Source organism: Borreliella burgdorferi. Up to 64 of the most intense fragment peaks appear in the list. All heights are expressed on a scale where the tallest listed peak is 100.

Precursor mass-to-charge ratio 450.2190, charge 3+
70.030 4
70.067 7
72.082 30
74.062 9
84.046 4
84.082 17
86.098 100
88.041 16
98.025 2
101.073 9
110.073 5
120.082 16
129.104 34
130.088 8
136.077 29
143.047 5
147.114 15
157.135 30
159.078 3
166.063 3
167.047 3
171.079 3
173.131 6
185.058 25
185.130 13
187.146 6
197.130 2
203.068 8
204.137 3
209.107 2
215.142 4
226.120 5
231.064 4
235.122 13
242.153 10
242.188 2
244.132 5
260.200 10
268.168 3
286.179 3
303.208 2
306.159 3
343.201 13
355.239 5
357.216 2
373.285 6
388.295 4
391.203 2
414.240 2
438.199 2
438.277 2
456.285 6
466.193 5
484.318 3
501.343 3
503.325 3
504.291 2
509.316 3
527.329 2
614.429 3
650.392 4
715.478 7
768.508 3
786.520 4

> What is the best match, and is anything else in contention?
KLDNFDY[Phospho]LIK 99%

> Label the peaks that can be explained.
y1+: 147.114
y1++: 74.062
y2+: 260.200
y3+: 373.285
y3++: 187.146
b2+: 242.188
b3+: 357.216
y1-H2O+: 129.104
y1-NH3+: 130.088
immonium K-NH3: 84.082
immonium L/I: 86.098
immonium D: 88.041
immonium F: 120.082
immonium Y: 136.077

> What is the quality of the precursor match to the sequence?
Using the theoretical m/z of 450.2231, one obtains an error of -9.2 ppm.

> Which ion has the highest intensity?
That's immonium L/I at m/z 86.098, in other words the immonium ion of leucine or isoleucine.

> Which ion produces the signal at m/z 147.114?
m/z 147.114 is labelled y1+, which refers to the last residue (K), charge 1+.

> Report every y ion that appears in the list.
y1, y2 and y3.